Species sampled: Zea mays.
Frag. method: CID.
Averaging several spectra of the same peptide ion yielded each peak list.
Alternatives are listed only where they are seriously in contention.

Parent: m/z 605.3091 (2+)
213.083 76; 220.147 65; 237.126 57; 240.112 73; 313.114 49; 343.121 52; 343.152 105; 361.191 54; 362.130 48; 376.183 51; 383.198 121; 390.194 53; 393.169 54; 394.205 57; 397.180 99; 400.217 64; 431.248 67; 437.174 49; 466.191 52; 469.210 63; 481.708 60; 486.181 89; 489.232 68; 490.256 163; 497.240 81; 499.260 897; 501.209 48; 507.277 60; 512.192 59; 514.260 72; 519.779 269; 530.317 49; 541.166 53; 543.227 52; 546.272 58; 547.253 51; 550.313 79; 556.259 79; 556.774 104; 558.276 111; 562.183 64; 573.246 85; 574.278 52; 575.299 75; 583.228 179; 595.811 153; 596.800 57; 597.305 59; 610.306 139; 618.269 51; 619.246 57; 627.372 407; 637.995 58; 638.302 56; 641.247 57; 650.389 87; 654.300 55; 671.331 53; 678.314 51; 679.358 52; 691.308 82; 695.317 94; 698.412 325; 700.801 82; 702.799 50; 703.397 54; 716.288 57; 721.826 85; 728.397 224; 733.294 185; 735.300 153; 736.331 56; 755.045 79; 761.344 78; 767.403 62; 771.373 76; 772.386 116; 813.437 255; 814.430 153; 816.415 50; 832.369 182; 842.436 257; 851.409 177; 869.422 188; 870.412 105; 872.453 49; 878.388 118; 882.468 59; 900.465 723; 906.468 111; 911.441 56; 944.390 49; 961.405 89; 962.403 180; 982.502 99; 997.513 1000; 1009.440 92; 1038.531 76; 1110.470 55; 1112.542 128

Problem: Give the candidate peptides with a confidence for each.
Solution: PDPSDAPVAGVGK (0.99)

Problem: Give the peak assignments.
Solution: 213.083 b2 | 431.248 y5 | 490.256 y11-H2O²⁺ | 499.260 y11²⁺ | 512.192 b5 | 530.317 y6 | 556.774 y12²⁺ | 583.228 b6 | 627.372 y7 | 698.412 y8 | 761.344 b8-H2O | 813.437 y9 | 814.430 y9+i | 832.369 b9-H2O | 882.468 y10-H2O | 900.465 y10 | 997.513 y11 | 1112.542 y12

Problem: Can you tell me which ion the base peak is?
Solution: The ion at m/z 997.513 is y11, corresponding to the last 11 residues (PSDAPVAGVGK), charge 1+.